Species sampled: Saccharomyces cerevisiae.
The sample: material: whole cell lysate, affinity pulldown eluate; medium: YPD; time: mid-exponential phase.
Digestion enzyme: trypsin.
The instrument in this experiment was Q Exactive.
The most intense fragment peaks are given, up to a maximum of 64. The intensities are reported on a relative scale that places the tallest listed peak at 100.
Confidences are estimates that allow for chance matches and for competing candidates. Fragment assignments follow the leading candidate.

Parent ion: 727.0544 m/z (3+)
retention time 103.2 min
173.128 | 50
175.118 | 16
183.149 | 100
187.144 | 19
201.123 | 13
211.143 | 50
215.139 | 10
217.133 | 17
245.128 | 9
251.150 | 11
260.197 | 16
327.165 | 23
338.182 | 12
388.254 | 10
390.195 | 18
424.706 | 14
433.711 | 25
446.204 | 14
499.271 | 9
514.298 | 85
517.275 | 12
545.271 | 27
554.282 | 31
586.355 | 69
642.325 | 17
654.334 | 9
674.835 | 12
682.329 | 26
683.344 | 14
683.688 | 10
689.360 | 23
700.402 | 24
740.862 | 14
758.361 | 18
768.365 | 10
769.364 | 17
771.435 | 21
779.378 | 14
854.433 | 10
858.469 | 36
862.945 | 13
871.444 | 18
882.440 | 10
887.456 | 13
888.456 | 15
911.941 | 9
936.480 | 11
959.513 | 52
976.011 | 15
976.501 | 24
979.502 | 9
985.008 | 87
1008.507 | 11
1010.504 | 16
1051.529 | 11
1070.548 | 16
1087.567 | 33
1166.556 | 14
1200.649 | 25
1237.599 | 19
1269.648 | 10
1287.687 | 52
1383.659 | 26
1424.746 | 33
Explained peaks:
  260.197 y2
  388.254 y3
  586.355 y5
  700.402 y6
  771.435 y7
  858.469 y8
  959.513 y9
  1087.567 y10
  1200.649 y11
  1287.687 y12
  1424.746 y13
  862.945 y16++
  936.480 y17++
  985.008 y18++
  689.360 y19+++
  211.143 b2
  979.502 b9
  1070.548 y10-NH3
  854.433 y16-NH3++
  976.011 y18-H2O++
  976.501 y18-NH3++
  887.456 b17-H2O++
  1008.507 b19-NH3++
  183.149 a2
  173.128 internal-SL-CO
  201.123 internal-SL
  217.133 internal-PF-CO
  245.128 internal-PF
  327.165 internal-PTQ
  338.182 internal-HSL
  446.204 internal-PFSN
  545.271 internal-PFSNV
  642.325 internal-PPFSNV
  682.329 internal-PFSNVH
Sequence: LPPFSNVHSLQTSANPTQIK
Match probability: 99%
PTMs: none; Theoretical neutral mass: 2178.1433 Da; Intensity explained: 65%; Bonds covered: 15 of 19; From protein: Peroxisomal targeting signal receptor (PEX5, P35056); Protein's organism: Saccharomyces cerevisiae; Neutral mass: 2178.141 Da; Order taken from the database: S5-V7, P16-T17, I19-K20